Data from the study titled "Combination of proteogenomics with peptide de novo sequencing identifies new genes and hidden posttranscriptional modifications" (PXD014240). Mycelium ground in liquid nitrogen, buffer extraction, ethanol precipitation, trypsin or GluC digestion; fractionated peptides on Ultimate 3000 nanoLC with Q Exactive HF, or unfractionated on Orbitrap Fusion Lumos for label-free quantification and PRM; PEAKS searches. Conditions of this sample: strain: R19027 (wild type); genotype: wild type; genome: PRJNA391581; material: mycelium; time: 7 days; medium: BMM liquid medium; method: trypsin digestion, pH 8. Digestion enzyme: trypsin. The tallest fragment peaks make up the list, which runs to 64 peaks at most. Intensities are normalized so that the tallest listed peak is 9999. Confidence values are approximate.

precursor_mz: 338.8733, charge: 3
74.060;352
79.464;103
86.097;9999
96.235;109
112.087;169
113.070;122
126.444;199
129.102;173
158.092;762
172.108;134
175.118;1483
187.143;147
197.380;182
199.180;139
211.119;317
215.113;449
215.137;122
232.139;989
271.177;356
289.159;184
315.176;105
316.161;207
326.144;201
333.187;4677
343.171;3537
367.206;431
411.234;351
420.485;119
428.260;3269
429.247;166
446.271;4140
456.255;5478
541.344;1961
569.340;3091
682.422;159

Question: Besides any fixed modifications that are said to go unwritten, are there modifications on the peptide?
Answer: No, none to report.

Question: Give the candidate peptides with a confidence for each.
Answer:
- ARDLILTGR	0.99

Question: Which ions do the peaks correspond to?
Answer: 175.118 -> y1+; 232.139 -> y2+; 333.187 -> y3+; 446.271 -> y4+; 343.171 -> b3+; 456.255 -> b4+; 569.340 -> b5+; 682.422 -> b6+; 158.092 -> y1-NH3+; 215.113 -> y2-NH3+; 316.161 -> y3-NH3+; 428.260 -> y4-H2O+; 429.247 -> y4-NH3+; 541.344 -> y5-H2O+; 271.177 -> y5-H2O++; 211.119 -> b2-NH3+; 326.144 -> b3-NH3+; 315.176 -> a3+; 187.143 -> internal LT-CO; 215.137 -> internal LT; 74.060 -> imm T; 86.097 -> imm L/I; 112.087 -> imm R-NH3